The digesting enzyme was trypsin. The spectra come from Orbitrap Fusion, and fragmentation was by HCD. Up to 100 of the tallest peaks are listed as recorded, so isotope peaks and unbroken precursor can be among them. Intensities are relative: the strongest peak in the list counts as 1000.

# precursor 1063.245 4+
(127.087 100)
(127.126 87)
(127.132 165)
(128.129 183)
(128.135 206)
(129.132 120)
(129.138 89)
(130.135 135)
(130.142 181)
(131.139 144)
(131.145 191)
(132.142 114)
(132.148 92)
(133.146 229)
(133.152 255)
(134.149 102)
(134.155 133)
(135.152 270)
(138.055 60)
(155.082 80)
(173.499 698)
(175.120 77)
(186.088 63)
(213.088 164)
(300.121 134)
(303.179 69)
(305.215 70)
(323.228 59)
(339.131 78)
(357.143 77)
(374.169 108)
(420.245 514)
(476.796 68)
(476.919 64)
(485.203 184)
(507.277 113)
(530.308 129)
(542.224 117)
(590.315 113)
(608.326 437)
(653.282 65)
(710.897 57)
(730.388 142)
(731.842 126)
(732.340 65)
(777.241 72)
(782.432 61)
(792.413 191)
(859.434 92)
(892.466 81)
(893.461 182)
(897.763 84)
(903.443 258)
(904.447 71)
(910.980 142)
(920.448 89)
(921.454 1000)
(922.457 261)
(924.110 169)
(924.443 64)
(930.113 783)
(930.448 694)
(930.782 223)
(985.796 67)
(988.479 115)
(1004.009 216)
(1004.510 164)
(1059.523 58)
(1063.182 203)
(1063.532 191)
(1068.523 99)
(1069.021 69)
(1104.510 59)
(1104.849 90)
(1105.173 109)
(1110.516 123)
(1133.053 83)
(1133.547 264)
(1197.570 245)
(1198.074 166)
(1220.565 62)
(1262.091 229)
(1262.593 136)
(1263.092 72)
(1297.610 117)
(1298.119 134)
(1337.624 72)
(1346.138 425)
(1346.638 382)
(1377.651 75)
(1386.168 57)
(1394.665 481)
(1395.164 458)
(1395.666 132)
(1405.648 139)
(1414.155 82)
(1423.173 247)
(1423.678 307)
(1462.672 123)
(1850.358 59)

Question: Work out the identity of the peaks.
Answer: 175.120 y1 +R; 530.308 y5; 730.388 y7 +AE; 859.434 y8 +E; 988.479 y9 +E; 710.897 y10 2+ +K(+304.21); 910.980 y14 2+; 1004.009 y16 2+ +GE; 1068.523 y17 2+ +E; 1133.053 y18 2+ +E; 1197.570 y19 2+ +E; 1262.091 y20 2+ +E; 1297.610 y21 2+ +A; 1346.138 y22 2+ +P; 897.763 y22 3+; 1394.665 y23 2+ +P; 930.113 y23 3+; 1423.173 y24 2+ +G; 1110.516 y29 3+; 420.245 b1 +(+304.21)-N(+0.98); 507.277 b2 +S; 608.326 b3 +T; 792.413 b5 +PS; 921.454 b6 +E; 1220.565 b9 +PDS; 1405.648 b11 +GQ; 1462.672 b12 +G; 1059.523 y17-H2O 2+; 1337.624 y22-NH3 2+; 590.315 b3-H2O; 903.443 b6-H2O; 893.461 a6; 1377.651 a11; 127.087 internal GP-CO; 155.082 internal GP; 186.088 internal GQ; 213.088 internal PD; 300.121 internal PDS; 357.143 internal PDSG; 485.203 internal PDSGQ; 542.224 internal PDSGQG; 653.282 internal PPAEEE; 305.215 intact tag; 127.126 tag reporter; 127.132 tag reporter; 128.129 tag reporter; 128.135 tag reporter; 129.132 tag reporter; 129.138 tag reporter; 130.135 tag reporter; 130.142 tag reporter; 131.139 tag reporter; 131.145 tag reporter; 132.142 tag reporter; 132.148 tag reporter; 133.146 tag reporter; 133.152 tag reporter; 134.149 tag reporter; 134.155 tag reporter; 135.152 tag reporter; 904.447 b6-H2O isotope; 922.457 b6 isotope; 930.448 y23 3+ isotope; 930.782 y23 3+ 2nd isotope; 1004.510 y16 2+ isotope; 1069.021 y17 2+ isotope; 1198.074 y19 2+ isotope; 1262.593 y20 2+ isotope; 1263.092 y20 2+ 2nd isotope; 1298.119 y21 2+ isotope; 1346.638 y22 2+ isotope; 1395.164 y23 2+ isotope; 1395.666 y23 2+ 2nd isotope; 1423.678 y24 2+ isotope

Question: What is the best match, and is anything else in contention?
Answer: {"(+304.21)-N(+0.98)STPSEPDSGQGPPAEEEEGEEEAAK(+304.21)EEAEAQGVR": 0.99}

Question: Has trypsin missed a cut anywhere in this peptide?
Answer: The missed-cleavage count is 1, with no cut after K26.

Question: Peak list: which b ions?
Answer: b1, b2, b3, b5, b6, b9, b11 and b12.

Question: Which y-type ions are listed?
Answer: y1, y5, y7, y8, y9, y10, y14, y16, y17, y18, y19, y20, y21, y22, y23, y24 and y29.